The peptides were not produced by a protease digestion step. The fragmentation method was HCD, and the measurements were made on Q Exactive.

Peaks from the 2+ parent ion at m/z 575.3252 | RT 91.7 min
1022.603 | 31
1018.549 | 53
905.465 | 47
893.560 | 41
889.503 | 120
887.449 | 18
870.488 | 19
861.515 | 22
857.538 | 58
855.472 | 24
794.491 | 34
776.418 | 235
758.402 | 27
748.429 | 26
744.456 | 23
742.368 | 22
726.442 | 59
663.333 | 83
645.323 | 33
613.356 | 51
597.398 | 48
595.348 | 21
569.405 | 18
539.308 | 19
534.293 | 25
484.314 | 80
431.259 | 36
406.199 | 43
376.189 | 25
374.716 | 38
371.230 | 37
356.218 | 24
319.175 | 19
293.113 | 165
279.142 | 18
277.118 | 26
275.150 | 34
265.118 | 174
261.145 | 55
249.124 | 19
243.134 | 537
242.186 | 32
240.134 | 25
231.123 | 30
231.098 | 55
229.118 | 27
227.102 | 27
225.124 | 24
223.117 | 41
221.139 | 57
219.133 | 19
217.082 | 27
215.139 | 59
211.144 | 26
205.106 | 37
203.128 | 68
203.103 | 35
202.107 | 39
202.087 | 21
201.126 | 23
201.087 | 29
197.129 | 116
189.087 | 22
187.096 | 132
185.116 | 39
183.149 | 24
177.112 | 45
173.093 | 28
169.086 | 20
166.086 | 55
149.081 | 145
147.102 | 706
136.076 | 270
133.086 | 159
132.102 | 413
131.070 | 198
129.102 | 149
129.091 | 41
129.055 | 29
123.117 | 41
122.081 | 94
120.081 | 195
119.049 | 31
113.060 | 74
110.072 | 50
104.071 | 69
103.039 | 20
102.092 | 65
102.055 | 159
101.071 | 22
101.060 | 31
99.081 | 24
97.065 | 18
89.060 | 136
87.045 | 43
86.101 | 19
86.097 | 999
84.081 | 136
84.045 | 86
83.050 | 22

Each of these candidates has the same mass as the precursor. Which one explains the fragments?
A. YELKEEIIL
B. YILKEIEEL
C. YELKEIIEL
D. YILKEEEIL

Choice C, YELKEIIEL. How many b and y ions does each candidate match? 9 for A, 4 for B, 11 for C and 4 for D.

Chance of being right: 99%
Peak identities: 132.102 y1, 261.145 y2, 744.456 y6, 857.538 y7, 293.113 b2, 406.199 b3, 534.293 b4, 663.333 b5, 776.418 b6, 889.503 b7, 1018.549 b8, 243.134 y2-H2O, 356.218 y3-H2O, 726.442 y6-H2O, 645.323 b5-H2O, 758.402 b6-H2O, 265.118 a2, 748.429 a6, 861.515 a7, 242.186 LK internal, 371.230 ELK internal, 484.314 LKEI internal, 84.045 immonium E-H2O, 84.081 immonium K-NH3, 86.097 immonium L/I, 102.055 immonium E, 136.076 immonium Y